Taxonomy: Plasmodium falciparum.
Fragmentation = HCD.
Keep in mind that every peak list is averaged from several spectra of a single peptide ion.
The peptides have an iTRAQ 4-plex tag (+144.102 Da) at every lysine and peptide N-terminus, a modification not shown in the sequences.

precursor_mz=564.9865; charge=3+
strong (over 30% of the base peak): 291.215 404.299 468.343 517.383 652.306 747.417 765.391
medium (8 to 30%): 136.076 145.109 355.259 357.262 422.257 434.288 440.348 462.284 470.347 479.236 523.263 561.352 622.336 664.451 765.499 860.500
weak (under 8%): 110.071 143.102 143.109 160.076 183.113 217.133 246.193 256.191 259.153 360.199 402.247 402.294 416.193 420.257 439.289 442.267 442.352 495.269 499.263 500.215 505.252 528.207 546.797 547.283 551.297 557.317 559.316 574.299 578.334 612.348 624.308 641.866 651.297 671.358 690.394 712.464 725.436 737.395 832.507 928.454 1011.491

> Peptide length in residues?
It has 11 residues.

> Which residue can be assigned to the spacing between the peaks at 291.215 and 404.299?
Peak-to-peak difference 113.084; matches leucine or isoleucine (L/I), residue mass 113.084.

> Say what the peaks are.
291.215 -> y1 +K, 404.299 -> y2 +L, 517.383 -> y3 +L, 664.451 -> y4 +F, 765.499 -> y5 +T, 259.153 -> b1 +N, 360.199 -> b2 +T, 523.263 -> b3 +Y, 652.306 -> b4 +E, 765.391 -> b5 +I, 928.454 -> b6 +Y, 505.252 -> b3-H2O, 1011.491 -> b7-H2O, 495.269 -> a3, 624.308 -> a4, 737.395 -> a5, 559.316 -> prec-NH3+++, 136.076 -> immonium Y, 145.109 -> cleaved tag

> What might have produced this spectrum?
NTYEIYTFLLK
Estimated confidence: high

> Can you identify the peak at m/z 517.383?
m/z 517.383 = y3; the last 3 residues (LLK), charge 1+.

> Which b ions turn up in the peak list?
b1, b2, b3, b4, b5 and b6.